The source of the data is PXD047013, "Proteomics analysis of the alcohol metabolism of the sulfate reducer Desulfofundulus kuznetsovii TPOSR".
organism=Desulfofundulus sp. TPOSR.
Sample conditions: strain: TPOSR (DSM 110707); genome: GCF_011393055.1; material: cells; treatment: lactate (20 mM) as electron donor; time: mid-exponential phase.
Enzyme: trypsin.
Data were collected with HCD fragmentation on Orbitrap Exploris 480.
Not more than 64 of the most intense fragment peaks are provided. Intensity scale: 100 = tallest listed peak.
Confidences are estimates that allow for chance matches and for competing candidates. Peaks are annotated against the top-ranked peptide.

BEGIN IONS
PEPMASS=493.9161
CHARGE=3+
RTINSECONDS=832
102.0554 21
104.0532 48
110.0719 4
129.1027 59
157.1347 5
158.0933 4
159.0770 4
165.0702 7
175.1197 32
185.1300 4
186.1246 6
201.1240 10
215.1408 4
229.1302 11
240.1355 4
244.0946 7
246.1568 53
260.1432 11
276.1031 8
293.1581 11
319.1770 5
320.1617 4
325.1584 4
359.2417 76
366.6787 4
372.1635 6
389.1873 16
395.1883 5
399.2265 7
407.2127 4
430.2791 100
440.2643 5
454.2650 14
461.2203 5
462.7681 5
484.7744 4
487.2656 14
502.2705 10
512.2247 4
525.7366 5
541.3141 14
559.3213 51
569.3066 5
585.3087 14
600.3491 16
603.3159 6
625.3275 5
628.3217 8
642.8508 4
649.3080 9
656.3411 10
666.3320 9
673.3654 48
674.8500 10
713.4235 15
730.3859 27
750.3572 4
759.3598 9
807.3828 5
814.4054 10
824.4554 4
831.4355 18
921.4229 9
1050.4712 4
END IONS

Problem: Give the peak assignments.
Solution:
E immonium 102.0554
M immonium 104.0532
internal AI-28 157.1347
y1-17 158.0933
internal TG 159.0770
y1 175.1197
internal AI 185.1300
y2-17 229.1302
internal NE 244.0946
y2 246.1568
b2 260.1432
b5^2+ 325.1584
y3 359.2417
b6-18^2+ 366.6787
b3-17 372.1635
b3 389.1873
b7-18^2+ 395.1883
y8-18^2+ 407.2127
y4 430.2791
b8^2+ 461.2203
b4 502.2705
b9^2+ 525.7366
y5-18 541.3141
y5 559.3213
b5-64 585.3087
y12-64^2+ 642.8508
b5 649.3080
y6-17 656.3411
y12-17^2+ 666.3320
y6 673.3654
y12^2+ 674.8500
y7 730.3859
b6 750.3572
b7 807.3828
y8-17 814.4054
y8 831.4355
b8 921.4229
b9 1050.4712

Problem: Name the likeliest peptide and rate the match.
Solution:
1. MKELM[Oxidation]TGNEAIAR: 0.99

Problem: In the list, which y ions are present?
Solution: y1, y2, y3, y4, y5, y6, y7, y8 and y12.

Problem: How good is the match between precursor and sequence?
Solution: We calculate m/z 493.9147, so the error is +2.9 ppm.

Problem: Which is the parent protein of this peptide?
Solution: Indolepyruvate ferredoxin oxidoreductase subunit alpha (GFC01_10485, A0A6N7IRK5, Desulfofundulus thermobenzoicus), residues 1 to 13 (not unique: other genes encoding it, 1).